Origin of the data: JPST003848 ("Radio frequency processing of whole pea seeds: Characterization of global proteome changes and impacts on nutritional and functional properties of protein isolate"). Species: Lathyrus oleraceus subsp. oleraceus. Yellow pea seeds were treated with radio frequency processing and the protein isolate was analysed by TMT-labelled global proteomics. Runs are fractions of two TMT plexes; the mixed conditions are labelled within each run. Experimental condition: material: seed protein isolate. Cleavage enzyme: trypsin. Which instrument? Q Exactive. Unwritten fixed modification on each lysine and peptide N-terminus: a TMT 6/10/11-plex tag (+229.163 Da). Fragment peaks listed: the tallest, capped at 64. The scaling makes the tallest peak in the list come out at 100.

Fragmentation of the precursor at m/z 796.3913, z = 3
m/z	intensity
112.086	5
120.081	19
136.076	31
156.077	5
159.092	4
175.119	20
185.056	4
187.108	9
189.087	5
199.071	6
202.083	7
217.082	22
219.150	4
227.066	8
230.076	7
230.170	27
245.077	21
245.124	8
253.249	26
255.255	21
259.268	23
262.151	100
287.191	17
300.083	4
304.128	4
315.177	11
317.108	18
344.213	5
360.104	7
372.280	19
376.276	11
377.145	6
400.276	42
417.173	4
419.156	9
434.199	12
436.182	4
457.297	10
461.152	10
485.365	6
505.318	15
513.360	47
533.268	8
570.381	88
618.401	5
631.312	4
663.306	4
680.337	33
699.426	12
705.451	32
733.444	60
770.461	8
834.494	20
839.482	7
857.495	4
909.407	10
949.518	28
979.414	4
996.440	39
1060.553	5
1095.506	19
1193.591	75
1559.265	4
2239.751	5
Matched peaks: y2 = 262.15, b4 = 570.38, b9 = 1193.59, b5 = 733.44, b3 = 513.36, b2 = 400.28, y9 = 996.44, y6 = 680.34, a5 = 705.45, Y immonium = 136.08, b7 = 949.52, cleaved tag = 230.17, internal TD = 217.08, internal DE = 245.08, b6 = 834.49, y1 = 175.12, a2 = 372.28, y10 = 1095.51, F immonium = 120.08, internal SND = 317.11, b1 = 287.19, y4 = 434.20, internal TDED = 461.15, y8 = 909.41, internal VS = 187.11, y2-NH3 = 245.12, internal DE-H2O = 227.07, y5 = 533.27, internal SN = 202.08, internal DED = 360.10, internal ND = 230.08, a3 = 485.37, internal TD-H2O = 199.07, internal NDF = 377.15, b8-H2O = 1060.55, R-NH3 immonium = 112.09, internal TD-CO = 189.09, y9-NH3 = 979.41, y6-NH3 = 663.31, y4-NH3 = 417.17
Peptide: GILGYTDEDVVSNDFVGDSR 99%
Modifications: only the fixed ones; Formula: C100[13C]4H160N25[15N]O38; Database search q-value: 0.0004; Order not fixed by the main ion series: E8-D9, N13-D14, G17-D18